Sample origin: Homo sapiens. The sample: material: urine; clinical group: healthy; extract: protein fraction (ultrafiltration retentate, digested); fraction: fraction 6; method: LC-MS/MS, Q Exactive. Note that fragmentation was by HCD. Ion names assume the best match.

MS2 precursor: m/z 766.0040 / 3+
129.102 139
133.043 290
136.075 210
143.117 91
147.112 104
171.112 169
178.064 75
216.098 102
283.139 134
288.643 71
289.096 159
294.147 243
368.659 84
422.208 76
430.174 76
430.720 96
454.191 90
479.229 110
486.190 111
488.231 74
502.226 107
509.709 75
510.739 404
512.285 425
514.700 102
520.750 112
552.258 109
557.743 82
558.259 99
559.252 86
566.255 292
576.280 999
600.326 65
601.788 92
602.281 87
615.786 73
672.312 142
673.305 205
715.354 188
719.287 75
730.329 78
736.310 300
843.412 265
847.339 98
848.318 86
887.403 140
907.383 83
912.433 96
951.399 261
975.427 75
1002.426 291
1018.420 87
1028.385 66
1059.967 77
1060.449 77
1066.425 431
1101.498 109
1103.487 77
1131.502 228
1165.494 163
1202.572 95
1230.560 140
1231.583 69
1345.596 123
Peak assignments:
147.112: y1
294.147: y2
422.208: y3
479.229: y4
576.280: y5
288.643: y5²⁺
736.310: y6
368.659: y6²⁺
951.399: y8
1066.425: y9
1165.494: y10
171.112: b2
600.326: b5
715.354: b6
843.412: b7
502.226: b8²⁺
1131.502: b9
566.255: b9²⁺
1230.560: b10
615.786: b10²⁺
1345.596: b11
673.305: b11²⁺
129.102: y1-H2O
512.285: y5-CH4SO
559.252: y5-NH3
672.312: y6-CH4SO
719.287: y6-NH3
847.339: y7-NH3
887.403: y8-CH4SO
1002.426: y9-CH4SO
1101.498: y10-CH4SO
557.743: b9-NH3²⁺
143.117: a2
1202.572: a10
216.098: int. SQ
283.139: int. PGQ
289.096: int. QC(+57.02)
430.174: int. PGQM(+15.99)
133.043: imm(C(cam))
What it could be: {"LGLC(+57.02)RDQC(+57.02)QVDSQC(+57.02)PGQM(+15.99)K": "confident"}
Mods: carbamidomethylation on C4, carbamidomethylation on C8, carbamidomethylation on C14 and oxidation on M18 | Molecular formula: C89H150N30O33S4 | Calculated monoisotopic mass: 2294.9864 Da | Backbone bonds with an ion: 14 of 18 | Protein: WAP four-disulfide core domain protein 2 (WFDC2, Q14508) | Residues: 90-108 | Protein's organism: Homo sapiens | Order not fixed by the main ion series: L1-G2, L3-R5, S12-Q13